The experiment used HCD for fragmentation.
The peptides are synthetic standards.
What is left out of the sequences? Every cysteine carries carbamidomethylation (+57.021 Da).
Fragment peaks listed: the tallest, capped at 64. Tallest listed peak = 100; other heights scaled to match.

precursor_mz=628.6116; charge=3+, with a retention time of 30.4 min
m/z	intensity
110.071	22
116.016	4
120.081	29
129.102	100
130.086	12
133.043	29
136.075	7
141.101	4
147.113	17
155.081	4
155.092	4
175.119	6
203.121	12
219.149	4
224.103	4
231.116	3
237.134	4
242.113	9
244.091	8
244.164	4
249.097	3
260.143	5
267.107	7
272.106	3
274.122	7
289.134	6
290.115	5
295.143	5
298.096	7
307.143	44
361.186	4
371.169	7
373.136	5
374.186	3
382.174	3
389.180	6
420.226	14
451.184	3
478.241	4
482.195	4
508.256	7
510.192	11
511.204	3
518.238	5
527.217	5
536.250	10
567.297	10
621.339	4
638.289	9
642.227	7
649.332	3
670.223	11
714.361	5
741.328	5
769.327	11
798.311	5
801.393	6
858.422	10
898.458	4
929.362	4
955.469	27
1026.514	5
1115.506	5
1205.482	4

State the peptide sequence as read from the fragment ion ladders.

The precursor at m/z 628.6116, charge 3+, has a neutral mass of 1882.813 Da.

Here is the y series, read from the C-terminus and starting from water plus a proton (19.018):
y1 147.113: +128.095 = K
y2 307.143: +160.030 = C(+57.02)
y3 420.226: +113.083 = L/I
y4 567.297: +147.071 = F
y5 714.361: +147.064 = F
y6 801.393: +87.032 = S
y7 858.422: +57.029 = G
y8 955.469: +97.047 = P
y9 1115.506: +160.037 = C(+57.02)
Taking the last y ion from MH+ leaves 768.31 = a gap, left open

The b-ion series, read from the N-terminus, with a start of 1.007 (one proton):
b2 260.143: +259.136 = a gap consistent with K + M
b3 374.186: +114.043 = N
b? 769.327: +395.141 = a gap, left open
b? 929.362: +160.035 = C(+57.02)

Sequence with mass gaps: {259.136}N{395.141}CPGSFFLCK. I and L are not distinguished.

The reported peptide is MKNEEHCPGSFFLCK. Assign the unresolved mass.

MK weighs 259.135, for the gap of 259.136.
EEH weighs 395.144, for the gap of 395.141.
The whole peptide comes to 1882.816 Da, against 1882.813 measured.

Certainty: very strong
Peak assignments: {"110.071": "Imm-H", "120.081": "Imm-F", "129.102": "y1-18", "130.086": "y1-17", "133.043": "Imm-C(cam)", "147.113": "y1", "224.103": "int PGS-18", "242.113": "int PGS", "260.143": "b2", "289.134": "y2-18", "290.115": "y2-17", "307.143": "y2", "373.136": "int NEE", "374.186": "b3", "382.174": "int SFF", "389.180": "int PGSF", "420.226": "y3", "478.241": "y8^2+", "510.192": "int NEEH", "536.250": "int PGSFF", "567.297": "y4", "649.332": "int PGSFFL", "714.361": "y5", "769.327": "b6", "801.393": "y6", "858.422": "y7", "929.362": "b7", "955.469": "y8", "1115.506": "y9"}